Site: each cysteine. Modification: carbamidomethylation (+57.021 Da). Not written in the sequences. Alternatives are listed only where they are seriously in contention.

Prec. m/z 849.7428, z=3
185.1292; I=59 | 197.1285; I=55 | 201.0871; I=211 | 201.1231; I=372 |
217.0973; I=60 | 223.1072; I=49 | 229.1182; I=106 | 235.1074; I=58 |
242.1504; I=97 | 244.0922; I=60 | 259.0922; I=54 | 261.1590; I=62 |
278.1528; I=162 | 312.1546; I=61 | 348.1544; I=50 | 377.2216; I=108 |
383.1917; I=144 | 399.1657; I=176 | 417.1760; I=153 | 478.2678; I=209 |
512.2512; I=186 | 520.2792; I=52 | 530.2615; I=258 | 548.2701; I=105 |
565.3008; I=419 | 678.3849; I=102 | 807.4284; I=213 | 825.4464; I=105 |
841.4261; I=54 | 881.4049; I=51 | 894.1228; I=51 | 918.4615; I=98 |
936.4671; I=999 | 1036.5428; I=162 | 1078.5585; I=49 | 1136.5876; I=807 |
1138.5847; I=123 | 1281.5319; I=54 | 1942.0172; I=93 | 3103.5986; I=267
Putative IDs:
#1 EAFSLFDADGSGTITVEELSTVMK 0.99
PTMs: none | Elemental formula: C111H175N25O41S | Calculated mass: 2546.2098 Da | Error: -1.3 ppm | Explained intensity: 73% | Bonds covered: 12 of 23 | Protein match: EF-hand domain-containing protein (NEMVEDRAFT_v1g209417, A7SAV1) | Neutral mass: 2546.207 Da
Annotated peaks: 936.4671 (y8), 1136.5876 (y10), 565.3008 (y5), 201.1231 (int SL), 530.2615 (b5-18), 807.4284 (y7), 201.0871 (b2), 478.2678 (y4), 278.1528 (y2), 417.1760 (b4-18), 377.2216 (y3), 229.1182 (int VE), 548.2701 (b5), 678.3849 (y6), 918.4615 (y8-18), 261.1590 (int LF), 244.0922 (int ADG), 217.0973 (int FS-18), 235.1074 (int FS), 259.0922 (int EE), 520.2792 (a5), 881.4049 (b8), 348.1544 (b3)

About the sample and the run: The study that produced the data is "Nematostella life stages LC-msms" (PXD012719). This sample is of Nematostella vectensis origin. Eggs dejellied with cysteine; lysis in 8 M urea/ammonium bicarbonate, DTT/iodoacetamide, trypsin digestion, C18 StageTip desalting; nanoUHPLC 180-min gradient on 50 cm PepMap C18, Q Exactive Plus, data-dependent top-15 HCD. Digestion of the proteins employed trypsin. Fragments with a clear isotope pattern were recalculated as singly charged ions.